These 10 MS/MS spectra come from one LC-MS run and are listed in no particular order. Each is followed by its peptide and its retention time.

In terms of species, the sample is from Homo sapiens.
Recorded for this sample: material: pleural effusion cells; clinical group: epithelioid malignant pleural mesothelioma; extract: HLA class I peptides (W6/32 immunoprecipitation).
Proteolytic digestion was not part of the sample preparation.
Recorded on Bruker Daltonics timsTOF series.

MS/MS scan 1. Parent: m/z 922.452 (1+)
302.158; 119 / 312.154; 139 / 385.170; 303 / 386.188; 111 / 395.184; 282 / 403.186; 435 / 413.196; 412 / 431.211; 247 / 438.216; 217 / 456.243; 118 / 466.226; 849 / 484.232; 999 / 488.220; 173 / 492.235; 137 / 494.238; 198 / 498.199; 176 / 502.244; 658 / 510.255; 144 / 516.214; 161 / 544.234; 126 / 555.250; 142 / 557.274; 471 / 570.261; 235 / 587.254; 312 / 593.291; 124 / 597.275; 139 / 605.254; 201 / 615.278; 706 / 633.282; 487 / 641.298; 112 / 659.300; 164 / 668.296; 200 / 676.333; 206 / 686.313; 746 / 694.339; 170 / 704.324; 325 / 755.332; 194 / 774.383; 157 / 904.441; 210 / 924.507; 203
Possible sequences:
- ETVTAMASL: 99%
Ion assignments:
m/z 403.19: y4-H2O
m/z 413.20: b4-H2O
m/z 431.21: b4
m/z 484.23: b5-H2O
m/z 492.24: y5
m/z 502.24: b5
m/z 593.29: y6
m/z 615.28: b6-H2O
m/z 633.28: b6
m/z 676.33: a7
m/z 686.31: b7-H2O
m/z 704.32: b7
m/z 904.44: prec-H2O
RT (min): 32.3

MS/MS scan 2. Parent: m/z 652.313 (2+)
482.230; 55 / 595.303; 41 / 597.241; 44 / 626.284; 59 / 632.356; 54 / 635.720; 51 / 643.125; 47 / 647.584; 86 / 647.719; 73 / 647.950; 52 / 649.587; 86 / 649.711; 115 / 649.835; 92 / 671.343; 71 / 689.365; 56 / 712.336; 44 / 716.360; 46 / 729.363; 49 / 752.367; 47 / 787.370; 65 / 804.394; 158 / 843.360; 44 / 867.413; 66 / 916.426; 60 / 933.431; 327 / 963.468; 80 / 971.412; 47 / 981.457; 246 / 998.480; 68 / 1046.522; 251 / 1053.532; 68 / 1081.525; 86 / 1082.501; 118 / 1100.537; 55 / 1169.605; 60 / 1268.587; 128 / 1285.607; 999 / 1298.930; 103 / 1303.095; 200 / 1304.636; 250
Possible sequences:
- QEIEDRLNTW: 99%
Ion assignments:
m/z 597.24: b5-H2O
m/z 689.37: y5
m/z 787.37: y6-NH3
m/z 804.39: y6
m/z 867.41: b7-NH3
m/z 933.43: y7
m/z 981.46: b8-NH3
m/z 998.48: b8
m/z 1046.52: y8
m/z 1081.53: b9-H2O
m/z 1082.50: b9-NH3
RT (min): 27.4

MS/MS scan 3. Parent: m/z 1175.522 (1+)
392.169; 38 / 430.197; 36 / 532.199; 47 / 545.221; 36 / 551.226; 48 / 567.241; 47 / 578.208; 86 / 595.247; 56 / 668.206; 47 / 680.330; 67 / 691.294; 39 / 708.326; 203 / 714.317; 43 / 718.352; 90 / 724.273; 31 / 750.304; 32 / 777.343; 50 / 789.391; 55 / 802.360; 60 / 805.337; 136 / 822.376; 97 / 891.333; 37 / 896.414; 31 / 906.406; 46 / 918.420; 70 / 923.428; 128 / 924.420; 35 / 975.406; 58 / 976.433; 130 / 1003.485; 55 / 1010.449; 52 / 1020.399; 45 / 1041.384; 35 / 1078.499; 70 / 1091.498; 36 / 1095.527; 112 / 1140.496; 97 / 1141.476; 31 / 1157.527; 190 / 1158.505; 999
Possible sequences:
- QEEAHLNTSF: 99%
Ion assignments:
m/z 578.21: b5-NH3
m/z 595.25: b5
m/z 680.33: a6
m/z 691.29: b6-NH3
m/z 708.33: b6
m/z 718.35: y6
m/z 789.39: y7
m/z 805.34: b7-NH3
m/z 822.38: b7
m/z 906.41: b8-NH3
m/z 918.42: y8
m/z 923.43: b8
m/z 924.42: b8 isotope
m/z 1010.45: b9
m/z 1157.53: prec-H2O
m/z 1158.51: prec-NH3
RT (min): 18.9

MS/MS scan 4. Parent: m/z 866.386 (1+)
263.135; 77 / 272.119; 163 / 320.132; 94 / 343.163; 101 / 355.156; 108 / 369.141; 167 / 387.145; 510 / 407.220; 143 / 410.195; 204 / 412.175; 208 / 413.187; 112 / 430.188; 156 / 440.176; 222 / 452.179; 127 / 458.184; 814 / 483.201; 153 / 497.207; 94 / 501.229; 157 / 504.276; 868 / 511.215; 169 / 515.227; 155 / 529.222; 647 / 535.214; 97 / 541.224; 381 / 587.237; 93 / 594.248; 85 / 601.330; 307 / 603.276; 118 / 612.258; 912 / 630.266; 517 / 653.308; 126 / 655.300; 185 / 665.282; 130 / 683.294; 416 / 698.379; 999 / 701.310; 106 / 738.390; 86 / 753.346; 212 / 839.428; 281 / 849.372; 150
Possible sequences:
- DAAEAATAF: 98%
Ion assignments:
m/z 272.12: AAE internal
m/z 343.16: AAEA internal
m/z 369.14: b4-H2O
m/z 387.15: b4
m/z 430.19: a5
m/z 440.18: b5-H2O
m/z 458.18: b5
m/z 501.23: a6
m/z 511.22: b6-H2O
m/z 529.22: b6
m/z 612.26: b7-H2O
m/z 630.27: b7
m/z 683.29: b8-H2O
m/z 701.31: b8
RT (min): 21.5

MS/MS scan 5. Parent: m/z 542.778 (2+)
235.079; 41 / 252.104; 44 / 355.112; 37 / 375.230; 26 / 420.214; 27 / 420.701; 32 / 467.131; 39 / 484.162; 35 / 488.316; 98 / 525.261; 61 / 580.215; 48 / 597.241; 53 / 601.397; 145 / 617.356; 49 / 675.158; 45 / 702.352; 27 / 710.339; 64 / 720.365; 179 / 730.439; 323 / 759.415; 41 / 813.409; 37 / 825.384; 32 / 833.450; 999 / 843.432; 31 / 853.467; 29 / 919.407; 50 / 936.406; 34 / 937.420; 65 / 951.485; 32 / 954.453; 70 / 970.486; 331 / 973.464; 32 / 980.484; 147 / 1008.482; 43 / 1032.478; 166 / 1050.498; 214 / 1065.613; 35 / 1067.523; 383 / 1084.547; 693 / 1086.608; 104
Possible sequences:
- NHCELLSRL: 99%
Ion assignments:
m/z 235.08: b2-NH3
m/z 252.10: b2
m/z 355.11: b3
m/z 375.23: y3
m/z 467.13: b4-NH3
m/z 484.16: b4
m/z 488.32: y4
m/z 580.22: b5-NH3
m/z 597.24: b5
m/z 601.40: y5
m/z 710.34: b6
m/z 730.44: y6
m/z 833.45: y7
m/z 936.41: b8-NH3
m/z 970.49: y8
m/z 1084.55: prec
RT (min): 32.0

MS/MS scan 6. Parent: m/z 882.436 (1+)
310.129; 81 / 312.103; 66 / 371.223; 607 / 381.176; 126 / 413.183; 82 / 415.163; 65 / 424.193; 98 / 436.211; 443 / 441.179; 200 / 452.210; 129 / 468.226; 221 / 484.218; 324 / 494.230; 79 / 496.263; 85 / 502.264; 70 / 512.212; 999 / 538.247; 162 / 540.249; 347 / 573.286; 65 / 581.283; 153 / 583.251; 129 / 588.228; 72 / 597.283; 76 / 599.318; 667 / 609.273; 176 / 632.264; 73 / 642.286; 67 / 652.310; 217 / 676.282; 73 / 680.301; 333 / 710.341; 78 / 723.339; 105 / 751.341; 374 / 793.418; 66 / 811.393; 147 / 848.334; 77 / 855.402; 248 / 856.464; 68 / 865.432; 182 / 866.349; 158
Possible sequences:
- APDPMPAAL: 99%
Ion assignments:
m/z 371.22: y4
m/z 381.18: b4
m/z 441.18: PDPM internal
m/z 468.23: PMPAA internal
m/z 484.22: a5
m/z 502.26: y5
m/z 512.21: b5
m/z 599.32: y6
m/z 609.27: b6
m/z 652.31: a7
m/z 680.30: b7
m/z 723.34: a8
m/z 751.34: b8
m/z 811.39: y8
RT (min): 32.5

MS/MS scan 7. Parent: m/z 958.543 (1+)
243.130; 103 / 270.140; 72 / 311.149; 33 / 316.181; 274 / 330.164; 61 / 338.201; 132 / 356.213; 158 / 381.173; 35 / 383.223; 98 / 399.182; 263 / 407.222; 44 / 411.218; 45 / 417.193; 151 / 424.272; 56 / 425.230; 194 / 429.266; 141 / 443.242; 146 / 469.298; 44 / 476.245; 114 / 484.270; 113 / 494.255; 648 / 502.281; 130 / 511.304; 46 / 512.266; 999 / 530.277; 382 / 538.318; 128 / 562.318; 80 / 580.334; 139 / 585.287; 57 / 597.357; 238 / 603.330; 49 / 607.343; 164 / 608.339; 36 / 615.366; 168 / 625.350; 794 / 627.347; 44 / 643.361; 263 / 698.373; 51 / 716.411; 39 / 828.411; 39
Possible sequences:
- EIISSLPSI: 99%
Ion assignments:
m/z 243.13: b2
m/z 316.18: y3
m/z 356.21: b3
m/z 425.23: b4-H2O
m/z 429.27: y4
m/z 443.24: b4
m/z 502.28: a5
m/z 512.27: b5-H2O
m/z 530.28: b5
m/z 603.33: y6
m/z 615.37: a6
m/z 625.35: b6-H2O
m/z 643.36: b6
m/z 716.41: y7
RT (min): 47.7

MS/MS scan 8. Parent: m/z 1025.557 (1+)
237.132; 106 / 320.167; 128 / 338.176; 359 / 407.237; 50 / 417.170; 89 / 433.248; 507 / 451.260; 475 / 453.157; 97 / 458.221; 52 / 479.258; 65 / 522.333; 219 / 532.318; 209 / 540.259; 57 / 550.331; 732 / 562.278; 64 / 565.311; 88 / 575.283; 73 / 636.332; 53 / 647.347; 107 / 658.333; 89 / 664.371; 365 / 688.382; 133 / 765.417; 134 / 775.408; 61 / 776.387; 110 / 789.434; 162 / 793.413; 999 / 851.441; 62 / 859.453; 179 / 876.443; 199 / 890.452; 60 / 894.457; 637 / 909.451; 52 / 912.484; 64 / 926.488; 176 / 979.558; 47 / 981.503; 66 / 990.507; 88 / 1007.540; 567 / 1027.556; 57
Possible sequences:
- VHTIVNETL: 99%
Ion assignments:
m/z 237.13: b2
m/z 338.18: b3
m/z 433.25: b4-H2O
m/z 451.26: b4
m/z 458.22: y4-H2O
m/z 522.33: a5
m/z 532.32: b5-H2O
m/z 550.33: b5
m/z 647.35: b6-NH3
m/z 664.37: b6
m/z 688.38: y6
m/z 765.42: a7
m/z 775.41: b7-H2O
m/z 776.39: b7-NH3
m/z 789.43: y7
m/z 793.41: b7
m/z 876.44: b8-H2O
m/z 894.46: b8
m/z 909.45: y8-NH3
m/z 926.49: y8
m/z 1007.54: prec-H2O
RT (min): 23.4

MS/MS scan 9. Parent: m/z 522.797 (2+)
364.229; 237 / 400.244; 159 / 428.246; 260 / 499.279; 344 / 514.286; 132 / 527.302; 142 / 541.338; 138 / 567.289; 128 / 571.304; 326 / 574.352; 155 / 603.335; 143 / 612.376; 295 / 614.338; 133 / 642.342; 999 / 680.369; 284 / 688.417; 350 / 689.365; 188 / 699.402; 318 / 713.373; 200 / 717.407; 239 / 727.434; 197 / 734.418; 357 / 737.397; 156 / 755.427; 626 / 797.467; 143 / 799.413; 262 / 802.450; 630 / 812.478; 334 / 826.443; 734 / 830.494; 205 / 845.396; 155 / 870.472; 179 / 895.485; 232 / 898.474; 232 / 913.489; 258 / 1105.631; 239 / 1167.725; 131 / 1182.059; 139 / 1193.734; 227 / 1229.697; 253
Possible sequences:
- DVIKDAIASL: 99%
Ion assignments:
m/z 428.25: IKDA internal
m/z 514.29: prec-NH3++
m/z 571.30: b5
m/z 614.34: a6
m/z 642.34: b6
m/z 699.40: y7-H2O
m/z 717.41: y7
m/z 727.43: a7
m/z 755.43: b7
m/z 812.48: y8-H2O
m/z 830.49: y8
m/z 895.49: b9-H2O
m/z 913.49: b9
RT (min): 47.1

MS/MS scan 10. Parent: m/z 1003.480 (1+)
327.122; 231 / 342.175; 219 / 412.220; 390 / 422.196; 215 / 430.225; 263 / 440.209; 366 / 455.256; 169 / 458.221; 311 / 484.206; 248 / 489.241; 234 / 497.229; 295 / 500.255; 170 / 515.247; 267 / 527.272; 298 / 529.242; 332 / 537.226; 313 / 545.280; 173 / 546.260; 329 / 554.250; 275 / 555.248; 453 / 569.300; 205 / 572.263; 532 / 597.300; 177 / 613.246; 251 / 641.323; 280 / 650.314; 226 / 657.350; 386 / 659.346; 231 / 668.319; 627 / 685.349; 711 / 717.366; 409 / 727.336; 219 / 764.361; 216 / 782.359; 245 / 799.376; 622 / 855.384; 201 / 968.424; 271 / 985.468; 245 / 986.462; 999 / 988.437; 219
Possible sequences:
- ETNIGGLNW: 99%
Ion assignments:
m/z 342.18: NIGG internal
m/z 430.23: a4
m/z 440.21: b4-H2O
m/z 458.22: b4
m/z 489.24: y4
m/z 497.23: b5-H2O
m/z 515.25: b5
m/z 529.24: y5-NH3
m/z 546.26: y5
m/z 554.25: b6-H2O
m/z 572.26: b6
m/z 657.35: a7
m/z 659.35: y6
m/z 668.32: b7-NH3
m/z 685.35: b7
m/z 782.36: b8-NH3
m/z 799.38: b8
m/z 985.47: prec-H2O
m/z 986.46: prec-NH3
RT (min): 40.8